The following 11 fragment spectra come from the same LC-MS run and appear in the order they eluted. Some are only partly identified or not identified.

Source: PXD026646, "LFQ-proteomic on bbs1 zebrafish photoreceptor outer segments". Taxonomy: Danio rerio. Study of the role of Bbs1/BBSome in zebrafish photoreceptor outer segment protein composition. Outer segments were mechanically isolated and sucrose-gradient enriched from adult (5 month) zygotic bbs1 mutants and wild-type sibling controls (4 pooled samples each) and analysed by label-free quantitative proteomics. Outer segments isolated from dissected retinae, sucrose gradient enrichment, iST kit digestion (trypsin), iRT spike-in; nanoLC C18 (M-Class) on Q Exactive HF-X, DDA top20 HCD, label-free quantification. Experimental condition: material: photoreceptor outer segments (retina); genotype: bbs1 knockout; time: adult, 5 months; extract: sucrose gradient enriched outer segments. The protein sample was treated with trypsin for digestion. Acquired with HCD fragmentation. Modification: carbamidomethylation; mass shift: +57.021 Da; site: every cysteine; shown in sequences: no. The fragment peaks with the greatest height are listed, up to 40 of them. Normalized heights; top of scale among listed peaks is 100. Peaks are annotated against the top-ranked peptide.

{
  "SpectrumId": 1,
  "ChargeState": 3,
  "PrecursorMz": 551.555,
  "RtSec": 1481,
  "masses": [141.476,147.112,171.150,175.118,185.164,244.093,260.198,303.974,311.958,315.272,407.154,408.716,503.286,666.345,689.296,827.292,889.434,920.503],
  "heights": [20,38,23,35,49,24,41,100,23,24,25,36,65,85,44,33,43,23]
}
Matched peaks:
ion	m/z
y1+ +K	147.112
y2+ +I	260.198
y4+ +NE	503.286
y5+ +Y	666.345
b7+	827.292
Peptide matches: {"NSHEEDDCYNEIK": "fairly high"}
Mods: only the fixed ones | Elemental formula: C66H97N19O29S | Theoretical neutral mass: 1651.6420 Da | Bonds covered: 5 of 12

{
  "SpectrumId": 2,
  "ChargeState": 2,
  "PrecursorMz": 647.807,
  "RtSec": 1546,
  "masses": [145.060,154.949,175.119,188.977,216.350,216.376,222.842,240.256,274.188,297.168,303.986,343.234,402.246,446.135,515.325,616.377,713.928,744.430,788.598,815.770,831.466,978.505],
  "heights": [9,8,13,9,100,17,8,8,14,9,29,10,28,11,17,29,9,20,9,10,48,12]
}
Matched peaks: none
Peptide matches: unknown

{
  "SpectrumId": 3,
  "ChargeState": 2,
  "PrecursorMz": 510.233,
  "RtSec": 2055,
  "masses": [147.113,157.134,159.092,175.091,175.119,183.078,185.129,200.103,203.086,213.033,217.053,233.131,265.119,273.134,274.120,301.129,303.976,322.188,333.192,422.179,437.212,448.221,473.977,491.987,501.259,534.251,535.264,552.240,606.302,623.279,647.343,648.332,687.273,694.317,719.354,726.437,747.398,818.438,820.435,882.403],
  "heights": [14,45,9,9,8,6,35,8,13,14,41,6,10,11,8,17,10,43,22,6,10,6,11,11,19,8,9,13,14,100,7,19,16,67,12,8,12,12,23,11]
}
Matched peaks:
ion	m/z
y1+ +K	147.113
y2+ +W	333.192
y3+ +D	448.221
y7+	882.403
b2+ +HY	301.129
b6+	687.273
a2+	273.134
imm(W)	159.092
Peptide matches: {"HYGVDDWK": "medium"}
Further peaks fit a co-eluting peptide: AMAVDVATSR/2 at m/z 510.76, with y1+ 175.119, b2+ 203.086, b3+ 274.120, y6+ 648.332, y7+ 747.398, y8+ 818.438

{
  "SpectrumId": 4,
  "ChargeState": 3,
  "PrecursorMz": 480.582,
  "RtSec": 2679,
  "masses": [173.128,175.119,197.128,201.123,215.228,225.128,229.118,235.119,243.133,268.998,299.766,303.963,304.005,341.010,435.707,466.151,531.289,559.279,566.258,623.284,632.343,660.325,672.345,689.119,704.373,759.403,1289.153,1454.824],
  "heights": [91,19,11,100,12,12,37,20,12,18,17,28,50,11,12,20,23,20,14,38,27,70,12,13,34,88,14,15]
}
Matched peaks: none
Peptide matches: not identified

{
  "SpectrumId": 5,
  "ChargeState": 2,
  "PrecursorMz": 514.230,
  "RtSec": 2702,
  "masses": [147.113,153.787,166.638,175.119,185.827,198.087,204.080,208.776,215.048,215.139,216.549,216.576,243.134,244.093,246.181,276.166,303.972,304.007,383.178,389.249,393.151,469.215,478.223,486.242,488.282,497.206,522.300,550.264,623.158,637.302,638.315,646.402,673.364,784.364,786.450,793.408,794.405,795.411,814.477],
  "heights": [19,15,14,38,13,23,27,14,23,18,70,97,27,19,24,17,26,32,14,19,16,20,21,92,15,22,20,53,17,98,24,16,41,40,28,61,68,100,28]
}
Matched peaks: none
Peptide matches: unknown

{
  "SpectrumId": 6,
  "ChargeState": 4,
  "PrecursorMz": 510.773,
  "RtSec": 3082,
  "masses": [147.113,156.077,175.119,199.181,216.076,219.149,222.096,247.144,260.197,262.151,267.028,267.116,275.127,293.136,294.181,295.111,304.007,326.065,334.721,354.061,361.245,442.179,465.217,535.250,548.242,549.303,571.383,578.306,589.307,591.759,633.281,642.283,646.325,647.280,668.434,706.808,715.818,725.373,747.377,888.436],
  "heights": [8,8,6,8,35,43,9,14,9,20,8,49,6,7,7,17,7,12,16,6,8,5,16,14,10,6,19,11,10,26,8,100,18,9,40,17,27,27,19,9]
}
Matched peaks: none
Peptide matches: no reliable match

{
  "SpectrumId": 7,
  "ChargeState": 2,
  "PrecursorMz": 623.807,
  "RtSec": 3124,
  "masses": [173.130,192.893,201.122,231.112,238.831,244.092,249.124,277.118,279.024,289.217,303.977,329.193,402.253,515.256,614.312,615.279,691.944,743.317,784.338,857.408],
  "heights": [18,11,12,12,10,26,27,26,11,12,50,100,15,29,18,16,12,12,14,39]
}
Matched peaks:
ion	m/z
y3+ +PGR	329.193
y5+ +AD	515.256
y8+ +NEV	857.408
b2+ +EF	277.118
b5-H2O+	615.279
a2+	249.124
int NE	244.092
Peptide matches: {"EFINEVADPGR": "fairly high"}
Mods: none | Elemental formula: C54H83N15O19 | Theoretical neutral mass: 1245.5990 Da | Bonds covered: 4 of 10

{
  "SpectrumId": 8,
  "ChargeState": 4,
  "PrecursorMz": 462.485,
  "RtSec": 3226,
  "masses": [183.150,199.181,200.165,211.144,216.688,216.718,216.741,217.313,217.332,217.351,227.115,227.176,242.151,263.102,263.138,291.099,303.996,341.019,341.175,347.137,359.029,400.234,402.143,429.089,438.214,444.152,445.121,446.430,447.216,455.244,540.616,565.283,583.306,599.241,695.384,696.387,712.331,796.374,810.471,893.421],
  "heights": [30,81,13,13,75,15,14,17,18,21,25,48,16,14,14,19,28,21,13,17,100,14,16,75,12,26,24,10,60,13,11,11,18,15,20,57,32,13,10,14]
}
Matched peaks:
ion	m/z
y4+	400.234
y7++ +GSH	341.175
y8+ +D	796.374
y9+ +P	893.421
y9++	447.216
y9-H2O++	438.214
Peptide matches: {"VEGHGLLTFPDGSHGAPR": "low"}

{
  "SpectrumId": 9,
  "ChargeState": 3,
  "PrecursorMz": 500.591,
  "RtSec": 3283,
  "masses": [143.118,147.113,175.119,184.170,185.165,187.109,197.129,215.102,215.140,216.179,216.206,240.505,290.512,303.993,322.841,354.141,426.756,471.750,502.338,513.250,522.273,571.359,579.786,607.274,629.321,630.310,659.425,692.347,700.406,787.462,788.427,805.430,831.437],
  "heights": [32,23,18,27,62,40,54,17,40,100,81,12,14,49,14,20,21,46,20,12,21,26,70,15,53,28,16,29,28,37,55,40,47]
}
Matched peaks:
ion	m/z
y1+ +K	147.113
y6+	692.347
y7+ +I	805.430
y8++ +H	471.750
y9++ +T	522.273
y10++ +D	579.786
y11++ +V	629.321
a2+	215.140
int DTH	354.141
Peptide matches: {"ELVDTHIELDSTK": "high"}
Mods: none | Elemental formula: C64H106N16O25 | Theoretical neutral mass: 1498.7515 Da | Bonds covered: 7 of 12

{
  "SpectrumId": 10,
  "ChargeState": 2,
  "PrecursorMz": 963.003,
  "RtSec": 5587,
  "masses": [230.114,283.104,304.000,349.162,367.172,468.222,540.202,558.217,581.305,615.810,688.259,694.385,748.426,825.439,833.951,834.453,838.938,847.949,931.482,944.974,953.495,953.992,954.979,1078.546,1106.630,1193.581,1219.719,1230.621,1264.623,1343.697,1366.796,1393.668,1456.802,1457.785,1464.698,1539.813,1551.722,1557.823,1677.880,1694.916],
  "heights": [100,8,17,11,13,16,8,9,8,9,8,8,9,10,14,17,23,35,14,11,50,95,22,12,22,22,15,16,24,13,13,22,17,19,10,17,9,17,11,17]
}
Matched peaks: none
Peptide matches: no reliable match

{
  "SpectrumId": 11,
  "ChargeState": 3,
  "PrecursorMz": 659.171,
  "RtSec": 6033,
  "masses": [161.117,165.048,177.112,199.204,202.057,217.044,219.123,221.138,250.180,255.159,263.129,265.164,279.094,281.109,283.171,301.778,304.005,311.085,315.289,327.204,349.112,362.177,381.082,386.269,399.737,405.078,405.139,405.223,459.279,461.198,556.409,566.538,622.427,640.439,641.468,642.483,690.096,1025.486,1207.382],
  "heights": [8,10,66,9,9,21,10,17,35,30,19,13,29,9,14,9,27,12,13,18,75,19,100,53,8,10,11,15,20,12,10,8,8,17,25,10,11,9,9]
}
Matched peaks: none
Peptide matches: no reliable match